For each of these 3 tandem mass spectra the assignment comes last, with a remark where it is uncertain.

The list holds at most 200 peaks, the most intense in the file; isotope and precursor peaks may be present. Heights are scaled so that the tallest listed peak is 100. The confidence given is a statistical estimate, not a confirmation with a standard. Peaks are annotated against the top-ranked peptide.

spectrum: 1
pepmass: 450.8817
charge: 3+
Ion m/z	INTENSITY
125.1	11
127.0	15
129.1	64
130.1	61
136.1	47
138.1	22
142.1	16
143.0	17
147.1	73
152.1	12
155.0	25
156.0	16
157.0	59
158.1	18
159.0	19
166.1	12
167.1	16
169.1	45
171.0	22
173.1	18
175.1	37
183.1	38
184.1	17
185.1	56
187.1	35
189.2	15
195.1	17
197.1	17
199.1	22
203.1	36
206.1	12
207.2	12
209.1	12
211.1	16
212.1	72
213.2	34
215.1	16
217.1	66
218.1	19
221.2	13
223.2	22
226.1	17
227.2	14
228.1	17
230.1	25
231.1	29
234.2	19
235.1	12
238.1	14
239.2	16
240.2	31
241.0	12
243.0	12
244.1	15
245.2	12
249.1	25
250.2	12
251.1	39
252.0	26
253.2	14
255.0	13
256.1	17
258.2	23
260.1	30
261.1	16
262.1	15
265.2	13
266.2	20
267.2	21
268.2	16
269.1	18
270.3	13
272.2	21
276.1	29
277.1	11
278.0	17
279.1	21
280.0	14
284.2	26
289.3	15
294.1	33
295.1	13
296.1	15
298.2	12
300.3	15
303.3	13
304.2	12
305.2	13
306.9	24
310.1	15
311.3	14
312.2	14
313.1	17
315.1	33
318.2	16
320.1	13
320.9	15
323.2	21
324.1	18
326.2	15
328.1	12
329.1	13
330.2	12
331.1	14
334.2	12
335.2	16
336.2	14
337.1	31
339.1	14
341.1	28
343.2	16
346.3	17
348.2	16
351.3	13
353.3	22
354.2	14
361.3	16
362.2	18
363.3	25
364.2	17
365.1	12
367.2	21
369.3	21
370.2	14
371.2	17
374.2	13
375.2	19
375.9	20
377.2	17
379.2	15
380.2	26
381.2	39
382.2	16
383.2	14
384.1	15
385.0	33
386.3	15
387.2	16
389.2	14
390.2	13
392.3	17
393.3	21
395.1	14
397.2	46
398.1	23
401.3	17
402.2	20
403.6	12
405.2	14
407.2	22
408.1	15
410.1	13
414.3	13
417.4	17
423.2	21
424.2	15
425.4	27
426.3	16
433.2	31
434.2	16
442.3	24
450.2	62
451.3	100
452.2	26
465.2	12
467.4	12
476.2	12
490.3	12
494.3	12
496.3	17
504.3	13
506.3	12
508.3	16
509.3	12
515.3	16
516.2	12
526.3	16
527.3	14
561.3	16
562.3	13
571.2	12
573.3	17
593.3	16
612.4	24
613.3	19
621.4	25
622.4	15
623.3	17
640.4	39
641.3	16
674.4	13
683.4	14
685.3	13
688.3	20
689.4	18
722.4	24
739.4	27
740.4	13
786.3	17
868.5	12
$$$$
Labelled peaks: y(1) 147.1 | b(2)-H3PO4 171.0 | y(2) 260.1 | b(2) 269.1 | y(3) 397.2 | y(4) 526.3 | y(5) 640.4 | y(5) isotope 641.3 | y(6) 739.4 | y(6) isotope 740.4 | y(7) 868.5
Ranked matches:
- TS[+79.9663]ITEVNEHIK - 75%
- T[+79.9663]SITEVNEHIK - 20%
These differ only in where the modification sits.

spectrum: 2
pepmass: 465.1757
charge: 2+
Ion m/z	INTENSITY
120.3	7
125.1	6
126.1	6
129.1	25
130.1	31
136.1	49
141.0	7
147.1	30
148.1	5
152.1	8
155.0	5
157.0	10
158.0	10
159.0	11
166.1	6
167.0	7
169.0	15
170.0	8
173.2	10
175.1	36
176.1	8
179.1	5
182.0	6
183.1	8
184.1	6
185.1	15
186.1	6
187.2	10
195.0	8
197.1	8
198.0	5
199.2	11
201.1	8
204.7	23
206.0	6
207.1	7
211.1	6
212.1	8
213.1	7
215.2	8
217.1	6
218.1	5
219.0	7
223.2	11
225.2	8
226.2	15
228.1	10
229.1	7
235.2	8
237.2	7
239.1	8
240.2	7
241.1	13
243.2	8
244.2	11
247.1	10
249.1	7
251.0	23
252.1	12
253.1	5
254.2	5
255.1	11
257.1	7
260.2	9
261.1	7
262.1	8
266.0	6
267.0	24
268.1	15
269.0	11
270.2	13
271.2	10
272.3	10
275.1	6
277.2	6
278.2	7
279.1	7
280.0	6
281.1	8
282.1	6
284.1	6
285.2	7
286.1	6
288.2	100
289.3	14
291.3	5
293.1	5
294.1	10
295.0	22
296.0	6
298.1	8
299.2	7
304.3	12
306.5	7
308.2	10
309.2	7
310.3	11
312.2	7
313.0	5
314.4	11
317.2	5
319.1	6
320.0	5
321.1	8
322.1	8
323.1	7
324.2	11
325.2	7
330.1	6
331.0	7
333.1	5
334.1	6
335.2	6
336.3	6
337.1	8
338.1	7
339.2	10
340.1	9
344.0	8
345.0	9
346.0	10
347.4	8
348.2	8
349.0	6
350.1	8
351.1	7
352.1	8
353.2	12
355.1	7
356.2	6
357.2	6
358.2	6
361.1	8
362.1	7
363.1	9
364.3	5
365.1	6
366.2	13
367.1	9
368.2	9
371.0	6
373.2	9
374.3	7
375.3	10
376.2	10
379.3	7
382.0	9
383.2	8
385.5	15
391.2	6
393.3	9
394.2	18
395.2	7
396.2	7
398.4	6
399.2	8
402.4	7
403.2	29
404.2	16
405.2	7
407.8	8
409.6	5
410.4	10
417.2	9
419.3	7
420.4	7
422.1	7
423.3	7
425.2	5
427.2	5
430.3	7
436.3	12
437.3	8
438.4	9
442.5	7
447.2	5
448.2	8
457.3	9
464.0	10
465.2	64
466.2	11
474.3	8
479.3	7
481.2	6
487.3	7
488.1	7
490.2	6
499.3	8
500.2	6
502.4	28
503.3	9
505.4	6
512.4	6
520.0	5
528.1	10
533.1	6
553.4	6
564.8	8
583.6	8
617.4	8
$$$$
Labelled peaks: no assignments
Ranked matches: not identified

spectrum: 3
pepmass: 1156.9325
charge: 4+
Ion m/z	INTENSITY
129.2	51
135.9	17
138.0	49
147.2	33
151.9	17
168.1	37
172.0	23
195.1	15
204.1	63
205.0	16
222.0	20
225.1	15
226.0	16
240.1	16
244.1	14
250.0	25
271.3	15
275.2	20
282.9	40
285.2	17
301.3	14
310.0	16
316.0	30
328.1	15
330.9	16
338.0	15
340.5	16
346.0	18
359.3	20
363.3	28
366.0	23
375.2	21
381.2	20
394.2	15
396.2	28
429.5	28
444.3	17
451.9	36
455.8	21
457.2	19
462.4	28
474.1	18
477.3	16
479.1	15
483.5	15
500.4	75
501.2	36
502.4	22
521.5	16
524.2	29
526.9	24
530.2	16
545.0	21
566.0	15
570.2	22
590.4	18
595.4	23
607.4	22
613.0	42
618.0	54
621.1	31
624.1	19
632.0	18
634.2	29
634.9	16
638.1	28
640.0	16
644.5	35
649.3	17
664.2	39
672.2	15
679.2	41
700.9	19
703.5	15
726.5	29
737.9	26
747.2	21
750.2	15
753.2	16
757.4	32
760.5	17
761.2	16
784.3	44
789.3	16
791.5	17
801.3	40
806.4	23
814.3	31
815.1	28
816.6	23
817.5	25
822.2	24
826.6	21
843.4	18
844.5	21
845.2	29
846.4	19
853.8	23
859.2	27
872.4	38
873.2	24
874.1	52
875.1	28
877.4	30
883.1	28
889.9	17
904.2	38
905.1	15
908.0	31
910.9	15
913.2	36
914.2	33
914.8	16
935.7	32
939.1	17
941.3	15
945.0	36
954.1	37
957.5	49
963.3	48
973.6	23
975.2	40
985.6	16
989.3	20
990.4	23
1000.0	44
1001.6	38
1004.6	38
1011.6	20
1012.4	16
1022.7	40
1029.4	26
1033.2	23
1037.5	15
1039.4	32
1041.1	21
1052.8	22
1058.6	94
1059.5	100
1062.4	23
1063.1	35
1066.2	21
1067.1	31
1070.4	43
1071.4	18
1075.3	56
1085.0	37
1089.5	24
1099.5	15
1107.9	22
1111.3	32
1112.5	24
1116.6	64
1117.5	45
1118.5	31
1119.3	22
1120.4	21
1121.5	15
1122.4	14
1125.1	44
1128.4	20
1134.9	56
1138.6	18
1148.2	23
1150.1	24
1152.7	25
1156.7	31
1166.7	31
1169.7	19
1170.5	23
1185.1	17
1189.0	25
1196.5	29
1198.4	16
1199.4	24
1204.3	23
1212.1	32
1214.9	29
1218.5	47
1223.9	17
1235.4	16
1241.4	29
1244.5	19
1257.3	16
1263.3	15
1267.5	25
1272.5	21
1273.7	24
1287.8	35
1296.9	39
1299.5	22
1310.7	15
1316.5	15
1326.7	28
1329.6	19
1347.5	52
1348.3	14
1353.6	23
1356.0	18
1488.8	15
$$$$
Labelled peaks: no assignments
Ranked matches: no peptide assigned

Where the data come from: Source organism: Mus musculus. Analysis was carried out on Orbitrap Fusion Lumos. Expect fragment mass errors of up to 0.5 m/z.